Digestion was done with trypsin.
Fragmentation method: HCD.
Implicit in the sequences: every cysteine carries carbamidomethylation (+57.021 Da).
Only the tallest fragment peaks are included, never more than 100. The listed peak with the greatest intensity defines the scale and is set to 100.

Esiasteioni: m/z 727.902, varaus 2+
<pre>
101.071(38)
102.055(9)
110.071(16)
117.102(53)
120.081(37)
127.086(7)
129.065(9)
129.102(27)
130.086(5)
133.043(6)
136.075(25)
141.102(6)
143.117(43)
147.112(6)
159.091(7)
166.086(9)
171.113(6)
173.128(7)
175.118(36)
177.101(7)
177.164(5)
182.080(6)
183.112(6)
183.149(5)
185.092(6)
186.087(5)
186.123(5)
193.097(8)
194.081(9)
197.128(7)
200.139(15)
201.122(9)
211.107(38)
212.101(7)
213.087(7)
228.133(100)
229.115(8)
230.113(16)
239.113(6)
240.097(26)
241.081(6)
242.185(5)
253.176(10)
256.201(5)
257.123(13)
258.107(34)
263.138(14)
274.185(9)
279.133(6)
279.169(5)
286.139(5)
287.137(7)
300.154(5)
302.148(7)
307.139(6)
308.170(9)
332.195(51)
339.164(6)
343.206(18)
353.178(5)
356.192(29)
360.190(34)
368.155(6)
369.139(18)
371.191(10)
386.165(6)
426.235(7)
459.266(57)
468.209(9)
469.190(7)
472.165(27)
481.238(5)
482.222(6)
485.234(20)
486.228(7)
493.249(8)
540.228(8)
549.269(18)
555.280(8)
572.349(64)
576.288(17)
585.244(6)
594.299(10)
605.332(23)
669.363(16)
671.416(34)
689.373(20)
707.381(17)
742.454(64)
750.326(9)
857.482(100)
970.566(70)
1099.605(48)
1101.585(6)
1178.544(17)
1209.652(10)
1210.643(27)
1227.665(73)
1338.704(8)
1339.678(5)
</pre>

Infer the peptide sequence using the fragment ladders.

With a charge of 2+, the precursor at m/z 727.902 amounts to 1453.789 Da as a neutral molecule.

y-ion ladder, read starting at the C-terminus, from H2O plus a proton (19.018):
y1 175.118: +156.100 = R
y2 274.185: +99.067 = V
y4 459.266: +185.081 = possibly A + N, or G + Q (order not shown)
y5 572.349: +113.083 = L/I
y6 671.416: +99.067 = V
y7 742.454: +71.038 = A
y8 857.482: +115.028 = D
y9 970.566: +113.084 = L/I
y10 1099.605: +129.039 = E
y11 1227.665: +128.060 = Q
Gap from the last y ion to MH+: 227.13 = possibly A + R, or L/I + N, or Q + V (order not shown)

b series | from N-terminus | start H+ (1.007):
b2 228.133: +227.126 = possibly A + R, or L/I + N, or Q + V (order not shown)
b3 356.192: +128.059 = Q
b4 485.234: +129.042 = E

Combined: (227.126 Da)QELDAVL(185.081 Da)VR. These steps give only the mass of each gap. L stands for leucine or isoleucine, which have the same mass.

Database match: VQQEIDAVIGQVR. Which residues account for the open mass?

VQ accounts for the 227.126 gap (calc. 227.127).
GQ accounts for the 185.081 gap (calc. 185.080).
The whole peptide comes to 1453.789 Da, against 1453.789 measured.

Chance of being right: 99%
Peak annotations: imm Q (101.071), imm E (102.055), AV-CO internal (143.117), AV internal (171.113), y1 (175.118), GQ internal (186.087), a2 (200.139), ID-CO internal (201.122), b2-NH3 (211.107), b2 (228.133), ID internal (229.115), QE-CO internal (230.113), QE-H2O internal (240.097), QQ internal (257.123), QE internal (258.107), y2 (274.185), DAV internal (286.139), IDA internal (300.154), b3-NH3 (339.164), QEI-H2O internal (353.178), b3 (356.192), QQE-H2O internal (368.155), QEI internal (371.191), QQE internal (386.165), y4 (459.266), b4-NH3 (468.209), b4 (485.234), y5 (572.349), y11-H2O++ (605.332), y12-H2O++ (669.363), y6 (671.416), y7 (742.454), y8 (857.482), y9 (970.566), y10 (1099.605), y11-H2O (1209.652), y11-NH3 (1210.643), y11 (1227.665), y12-NH3 (1338.704)